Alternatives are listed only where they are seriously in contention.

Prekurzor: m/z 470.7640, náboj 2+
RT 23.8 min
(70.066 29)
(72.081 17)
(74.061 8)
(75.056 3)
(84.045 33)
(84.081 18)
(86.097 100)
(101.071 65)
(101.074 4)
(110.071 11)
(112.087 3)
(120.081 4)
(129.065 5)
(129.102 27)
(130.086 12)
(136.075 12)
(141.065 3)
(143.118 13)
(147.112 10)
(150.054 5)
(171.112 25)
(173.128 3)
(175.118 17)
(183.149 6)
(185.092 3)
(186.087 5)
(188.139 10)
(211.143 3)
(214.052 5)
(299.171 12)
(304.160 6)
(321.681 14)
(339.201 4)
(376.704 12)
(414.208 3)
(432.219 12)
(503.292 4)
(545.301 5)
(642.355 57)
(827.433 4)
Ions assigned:
* 70.066 = imm. P
* 84.045 = imm. E-H2O
* 86.097 = imm. L/I
* 101.071 = imm. Q
* 112.087 = imm. R-NH3
* 143.118 = a2
* 171.112 = b2
* 175.118 = y1
* 183.149 = int(PI-CO)
* 186.087 = int(GQ)
* 211.143 = int(PI)
* 299.171 = b3
* 304.160 = y2
* 321.681 = y5^2
* 339.201 = int(QPI)
* 376.704 = y6-H2O^2
* 414.208 = y3-H2O
* 432.219 = y3
* 545.301 = y4
* 642.355 = y5
* 827.433 = y7
Sequences that fit: {"LGQPIQER": 0.99}
PTMs: none
Monoisotopic mass: 939.5138 Da
Matched intensity: 72%
Bonds covered: 7 of 7
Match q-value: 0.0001
From protein: Heat shock protein 4b (HSPA4, A0A671WZR4)
Protein positions: 689-696
Order not shown by the fragments: none

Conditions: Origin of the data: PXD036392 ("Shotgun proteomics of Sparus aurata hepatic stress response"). In terms of species, the sample is from Sparus aurata. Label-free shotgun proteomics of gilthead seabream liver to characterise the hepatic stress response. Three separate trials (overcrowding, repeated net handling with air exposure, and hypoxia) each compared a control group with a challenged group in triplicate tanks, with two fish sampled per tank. Proteins were proteolysed with trypsin. The instrument in this experiment was Q Exactive.